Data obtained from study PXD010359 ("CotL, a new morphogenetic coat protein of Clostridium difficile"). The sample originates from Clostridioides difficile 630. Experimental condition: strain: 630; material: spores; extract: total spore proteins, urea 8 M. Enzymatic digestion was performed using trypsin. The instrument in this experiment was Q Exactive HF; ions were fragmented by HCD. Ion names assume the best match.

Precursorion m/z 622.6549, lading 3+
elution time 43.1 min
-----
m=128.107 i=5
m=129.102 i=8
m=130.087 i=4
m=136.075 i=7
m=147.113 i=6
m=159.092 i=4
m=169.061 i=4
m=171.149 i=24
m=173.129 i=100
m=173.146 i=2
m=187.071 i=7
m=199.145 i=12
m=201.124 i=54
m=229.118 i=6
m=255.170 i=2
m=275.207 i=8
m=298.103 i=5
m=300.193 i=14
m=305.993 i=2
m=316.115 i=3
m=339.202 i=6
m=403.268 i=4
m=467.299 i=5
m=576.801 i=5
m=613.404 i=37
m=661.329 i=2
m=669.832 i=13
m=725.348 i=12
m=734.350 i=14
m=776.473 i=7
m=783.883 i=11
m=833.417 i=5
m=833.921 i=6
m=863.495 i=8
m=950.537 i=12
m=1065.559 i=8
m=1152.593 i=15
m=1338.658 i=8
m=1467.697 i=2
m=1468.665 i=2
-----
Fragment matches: 147.113 y1 | 275.207 y2 | 403.268 y3 | 613.404 y5 | 776.473 y6 | 863.495 y7 | 950.537 y8 | 1065.559 y9 | 1152.593 y10 | 576.801 y10++ | 1338.658 y12 | 669.832 y12++ | 1467.697 y13 | 734.350 y13++ | 783.883 y14++ | 833.417 y15++ | 201.124 b2 | 300.193 b3 | 129.102 y1-H2O | 130.087 y1-NH3 | 725.348 y13-H2O++ | 173.129 a2 | 169.061 internal-EG-H2O | 171.149 internal-VV-CO | 187.071 internal-EG | 199.145 internal-VV | 229.118 internal-VE | 298.103 internal-EGE-H2O | 316.115 internal-EGE | 339.202 internal-PLQ | 467.299 internal-PLQK | 136.075 immonium Y | 833.921 y15++ isotope
Candidate sequences: {"SIVVEGESDSSYPLQKK": "confident"}
PTMs: none
Calculated mass: 1864.9418 Da
Mass error: +0.6 ppm
Explained intensity: 96%
Backbone bonds with an ion: 13 of 16
Species: Clostridioides difficile
Measured neutral mass: 1864.943 Da